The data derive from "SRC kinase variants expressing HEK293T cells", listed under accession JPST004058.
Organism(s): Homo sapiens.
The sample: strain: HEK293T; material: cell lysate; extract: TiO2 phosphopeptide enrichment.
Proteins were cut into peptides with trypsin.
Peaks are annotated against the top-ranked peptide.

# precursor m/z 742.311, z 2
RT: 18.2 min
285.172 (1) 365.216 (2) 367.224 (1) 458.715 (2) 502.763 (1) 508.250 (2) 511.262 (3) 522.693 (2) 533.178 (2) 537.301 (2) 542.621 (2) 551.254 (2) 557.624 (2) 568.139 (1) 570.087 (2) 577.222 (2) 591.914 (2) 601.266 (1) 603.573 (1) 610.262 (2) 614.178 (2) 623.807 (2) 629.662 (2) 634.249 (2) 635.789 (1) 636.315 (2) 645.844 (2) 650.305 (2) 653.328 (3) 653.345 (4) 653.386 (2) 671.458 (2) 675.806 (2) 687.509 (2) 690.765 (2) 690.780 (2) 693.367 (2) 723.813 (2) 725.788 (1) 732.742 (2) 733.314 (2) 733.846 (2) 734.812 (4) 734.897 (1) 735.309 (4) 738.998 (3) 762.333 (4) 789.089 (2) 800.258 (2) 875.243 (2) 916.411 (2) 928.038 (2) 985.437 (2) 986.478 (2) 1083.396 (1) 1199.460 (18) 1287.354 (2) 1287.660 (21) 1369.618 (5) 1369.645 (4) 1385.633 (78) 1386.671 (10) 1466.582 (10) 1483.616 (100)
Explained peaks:
- b6-H3PO4+, 508.250
- y10-H3PO4++, 551.254
- precursor-H2O++, 733.314
- b7+, 762.333
- b9+, 916.411
- b10-H3PO4+, 985.437
- b10+, 1083.396
- y10+, 1199.460
- precursor+, 1483.616
Suggested sequence: NGLPGS(ph)RPGS(ph)PER - high, 90%
PTMs: phosphorylation on S6 and phosphorylation on S10
Elemental formula: C54H92N20O25P2
Bonds covered: 4 of 12
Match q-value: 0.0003
Protein match: Histone acetyltransferase KAT5 (KAT5, Q92993)
Protein positions: 81-93
Taxon: Homo sapiens
Observed mass: 1482.607 Da